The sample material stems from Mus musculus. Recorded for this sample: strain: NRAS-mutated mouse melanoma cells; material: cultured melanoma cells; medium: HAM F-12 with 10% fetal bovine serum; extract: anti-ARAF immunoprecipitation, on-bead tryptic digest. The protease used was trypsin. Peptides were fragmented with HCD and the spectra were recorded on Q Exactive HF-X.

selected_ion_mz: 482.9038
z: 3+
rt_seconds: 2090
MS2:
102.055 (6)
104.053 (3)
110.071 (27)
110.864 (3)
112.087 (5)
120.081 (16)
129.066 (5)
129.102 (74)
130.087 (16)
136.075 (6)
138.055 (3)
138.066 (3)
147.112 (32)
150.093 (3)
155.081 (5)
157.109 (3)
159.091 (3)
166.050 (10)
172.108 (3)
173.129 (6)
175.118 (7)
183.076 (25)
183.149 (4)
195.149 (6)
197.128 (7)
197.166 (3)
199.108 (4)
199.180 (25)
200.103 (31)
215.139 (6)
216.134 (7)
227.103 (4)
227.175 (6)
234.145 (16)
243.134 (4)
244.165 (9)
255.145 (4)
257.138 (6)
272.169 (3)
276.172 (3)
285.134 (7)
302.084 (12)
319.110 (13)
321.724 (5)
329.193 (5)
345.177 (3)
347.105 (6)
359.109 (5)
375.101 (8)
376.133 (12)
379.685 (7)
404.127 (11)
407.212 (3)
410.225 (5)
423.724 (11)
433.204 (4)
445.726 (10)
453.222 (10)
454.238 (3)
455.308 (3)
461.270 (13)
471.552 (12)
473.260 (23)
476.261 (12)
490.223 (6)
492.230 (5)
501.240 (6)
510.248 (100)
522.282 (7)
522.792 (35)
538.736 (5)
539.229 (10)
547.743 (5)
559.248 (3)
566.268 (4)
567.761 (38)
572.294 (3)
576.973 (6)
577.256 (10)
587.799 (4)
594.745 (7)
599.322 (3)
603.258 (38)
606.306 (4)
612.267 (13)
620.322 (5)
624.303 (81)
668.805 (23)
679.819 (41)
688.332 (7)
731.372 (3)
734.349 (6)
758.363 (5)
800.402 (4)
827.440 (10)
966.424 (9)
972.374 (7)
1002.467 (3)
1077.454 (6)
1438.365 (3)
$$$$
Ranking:
* AQIDEREEFGPR (0.99)
Modifications: none; Theoretical neutral mass: 1445.6899 Da; Share of listed intensity explained: 37%; Backbone bonds with an ion: 10 of 11; From protein: G patch domain-containing protein 1 (Gpatch1, Q9DBM1); Residues: 820-831; Observed mass: 1445.690 Da; Order not fixed by the main ion series: none
Fragment matches: y8++ at 510.25; y10++ at 624.30; y11-NH3++ at 679.82; y9++ at 567.76; b2 at 200.10; b2-NH3 at 183.08; Imm-F at 120.08; y4 at 476.26; y7++ at 445.73; y11++ at 688.33; y1 at 175.12; y8-H2O++ at 501.24; Imm-E at 102.06; y6 at 734.35; Imm-R-NH3 at 112.09; y3 at 329.19; y2-NH3 at 255.15; y9-NH3++ at 559.25; y2 at 272.17; y1-H2O at 157.11; a2 at 172.11; y8-NH3 at 1002.47